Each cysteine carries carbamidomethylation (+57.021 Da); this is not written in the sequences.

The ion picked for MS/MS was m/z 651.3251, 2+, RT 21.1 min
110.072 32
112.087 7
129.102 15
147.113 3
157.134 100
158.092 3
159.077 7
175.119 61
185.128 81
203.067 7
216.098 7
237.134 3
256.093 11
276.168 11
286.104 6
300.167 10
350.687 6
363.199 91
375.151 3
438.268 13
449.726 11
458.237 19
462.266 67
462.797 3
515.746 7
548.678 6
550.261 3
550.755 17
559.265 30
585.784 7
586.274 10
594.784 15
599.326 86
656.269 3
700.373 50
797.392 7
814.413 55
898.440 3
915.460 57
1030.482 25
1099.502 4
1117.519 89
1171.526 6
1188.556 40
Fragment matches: 175.119 y1+ +R | 276.168 y2+ +T | 363.199 y3+ +S | 462.266 y4+ +V | 599.326 y5+ +H | 700.373 y6+ +T | 350.687 y6++ | 814.413 y7+ +N | 915.460 y8+ +T | 458.237 y8++ | 1030.482 y9+ +D | 515.746 y9++ | 1117.519 y10+ +S | 559.265 y10++ | 1188.556 y11+ +A | 594.784 y11++ | 185.128 b2+ +IA | 158.092 y1-NH3+ | 797.392 y7-NH3+ | 898.440 y8-NH3+ | 449.726 y8-NH3++ | 1099.502 y10-H2O+ | 550.261 y10-H2O++ | 550.755 y10-NH3++ | 1171.526 y11-NH3+ | 585.784 y11-H2O++ | 586.274 y11-NH3++ | 157.134 a2+ | 159.077 internal-AS | 203.067 internal-SD | 216.098 internal-TN | 237.134 internal-HV | 375.151 internal-ASDT | 110.072 Imm-H | 112.087 Imm-R-NH3
Peptide matches:
  IASDTNTHVSTR (prob. 99%)
Mods: none; Theoretical neutral mass: 1300.6371 Da; Mass error: -1.1 ppm; Matched intensity: 94%; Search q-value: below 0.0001; Measured neutral mass: 1300.636 Da; Order taken from the database: none

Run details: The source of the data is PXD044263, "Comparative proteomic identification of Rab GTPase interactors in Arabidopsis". Sample source (organism): Arabidopsis thaliana. Experimental condition: strain: Col-0; material: roots; treatment: naphthyl acetic acid; dose: 5 µM; time: 3 days after treatment (17 days growth); medium: 0.3x Murashige and Skoog, 1% sucrose, liquid; extract: anti-GFP co-immunoprecipitation of crosslinked microsomes. enzyme=trypsin. Note that the instrument was Q Exactive.